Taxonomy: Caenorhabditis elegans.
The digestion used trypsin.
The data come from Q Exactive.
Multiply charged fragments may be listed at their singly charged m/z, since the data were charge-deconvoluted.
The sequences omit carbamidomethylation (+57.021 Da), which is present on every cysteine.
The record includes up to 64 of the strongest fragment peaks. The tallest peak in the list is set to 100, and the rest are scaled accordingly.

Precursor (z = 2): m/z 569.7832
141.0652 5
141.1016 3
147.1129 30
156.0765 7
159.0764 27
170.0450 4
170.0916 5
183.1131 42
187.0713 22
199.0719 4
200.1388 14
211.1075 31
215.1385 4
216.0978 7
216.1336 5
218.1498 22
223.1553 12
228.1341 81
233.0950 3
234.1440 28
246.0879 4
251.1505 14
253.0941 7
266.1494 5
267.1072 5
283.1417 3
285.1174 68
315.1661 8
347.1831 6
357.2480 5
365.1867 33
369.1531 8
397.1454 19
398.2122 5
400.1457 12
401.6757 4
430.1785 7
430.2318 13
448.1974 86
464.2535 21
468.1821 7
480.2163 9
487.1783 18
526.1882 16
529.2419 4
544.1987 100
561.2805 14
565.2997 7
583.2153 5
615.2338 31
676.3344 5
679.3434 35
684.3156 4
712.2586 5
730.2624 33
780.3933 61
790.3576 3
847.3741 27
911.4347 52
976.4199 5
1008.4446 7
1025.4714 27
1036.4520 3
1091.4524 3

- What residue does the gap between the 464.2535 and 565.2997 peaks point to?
  The residue mass of threonine (T) is 101.0477, which matches the gap of 101.0462.

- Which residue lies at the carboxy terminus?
  Lysine (K).

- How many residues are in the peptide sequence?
  10 amino acid residues.

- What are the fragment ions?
  b2 at 228.1341, y7 at 780.3933, y8 at 911.4347, y6 at 679.3434, y3 at 365.1867, b2-NH3 at 211.1075, y1 at 147.1129, y2 at 234.1440, y9 at 1025.4714, y4 at 464.2535, a2 at 200.1388, NTV internal at 315.1661, y5 at 565.2997, y9-NH3 at 1008.4446, y2-H2O at 216.1336

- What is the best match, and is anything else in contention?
  LNMTNTVMSK
ID confidence: 99%
Other possibilities: nothing close

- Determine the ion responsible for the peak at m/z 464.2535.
  mz=464.2535; ion=y4; description=the last 4 residues (VMSK), charge 1+

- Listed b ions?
  b2.

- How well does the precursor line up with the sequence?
  Computed m/z 569.7834, giving -0.3 ppm error.